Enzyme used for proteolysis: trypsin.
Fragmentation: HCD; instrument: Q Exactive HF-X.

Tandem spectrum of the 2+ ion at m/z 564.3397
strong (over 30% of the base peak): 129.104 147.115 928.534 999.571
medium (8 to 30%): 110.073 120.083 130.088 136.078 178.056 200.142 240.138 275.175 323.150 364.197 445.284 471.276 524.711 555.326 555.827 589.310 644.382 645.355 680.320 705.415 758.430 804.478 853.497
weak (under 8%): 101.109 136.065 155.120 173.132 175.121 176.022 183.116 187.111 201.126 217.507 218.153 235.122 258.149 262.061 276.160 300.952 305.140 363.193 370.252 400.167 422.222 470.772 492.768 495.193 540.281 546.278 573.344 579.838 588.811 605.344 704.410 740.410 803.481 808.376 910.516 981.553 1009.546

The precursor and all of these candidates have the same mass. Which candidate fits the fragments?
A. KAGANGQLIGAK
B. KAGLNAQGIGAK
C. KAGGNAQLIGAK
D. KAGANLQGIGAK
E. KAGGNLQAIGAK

KAGLNAQGIGAK, labeled B.

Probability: 99%
Identified fragments:
m/z 129.104: y1-H2O
m/z 147.115: y1
m/z 999.571: y11
m/z 928.534: y10
m/z 555.827: precursor-NH3 2+
m/z 275.175: y3
m/z 758.430: y8
m/z 130.088: y1-NH3
m/z 555.326: b6
m/z 200.142: b2
m/z 445.284: y5
m/z 644.382: y7
m/z 853.497: b9
m/z 240.138: b3-NH3
m/z 218.153: y2
m/z 981.553: b11
m/z 740.410: b8
m/z 201.126: y2-NH3
m/z 101.109: a1
m/z 573.344: y6
m/z 258.149: y3-NH3
m/z 910.516: b10
m/z 183.116: b2-NH3
m/z 370.252: b4